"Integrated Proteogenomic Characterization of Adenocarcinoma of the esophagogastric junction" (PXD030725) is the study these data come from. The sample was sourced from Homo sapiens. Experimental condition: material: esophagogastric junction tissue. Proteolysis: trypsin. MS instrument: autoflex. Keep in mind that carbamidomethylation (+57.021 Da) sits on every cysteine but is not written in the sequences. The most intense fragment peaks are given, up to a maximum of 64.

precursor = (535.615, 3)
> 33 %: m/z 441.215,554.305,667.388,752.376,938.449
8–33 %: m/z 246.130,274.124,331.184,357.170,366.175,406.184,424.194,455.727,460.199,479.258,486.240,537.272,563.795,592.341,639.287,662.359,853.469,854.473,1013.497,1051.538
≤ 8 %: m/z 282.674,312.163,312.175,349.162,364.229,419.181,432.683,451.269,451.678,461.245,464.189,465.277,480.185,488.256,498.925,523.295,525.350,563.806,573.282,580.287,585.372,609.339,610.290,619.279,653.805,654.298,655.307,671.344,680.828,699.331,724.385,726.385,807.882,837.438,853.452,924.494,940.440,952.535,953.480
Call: LDHLLCWLLEHR 99%
Modifications: only the fixed ones; Molecular formula: C73H113N21O18S; Calculated monoisotopic mass: 1603.8293 Da; Bonds covered: 8 of 11; Species: Homo sapiens; Observed mass: 1603.823 Da; Residues the ladder does not order: L1-H3, H11-R12
Peak annotations: 312.175 -> y2 | 366.175 -> b3 | 424.194 -> y3-17 | 441.215 -> y3 | 451.269 -> a4 | 460.199 -> int LCW | 461.245 -> b4-18 | 479.258 -> b4 | 537.272 -> y4-17 | 554.305 -> y4 | 563.795 -> y8^2 | 573.282 -> int LLCW | 592.341 -> b5 | 667.388 -> y5 | 724.385 -> a6 | 752.376 -> b6 | 853.469 -> y6 | 854.473 -> y6 isotope | 938.449 -> b7 | 1013.497 -> y7 | 1051.538 -> b8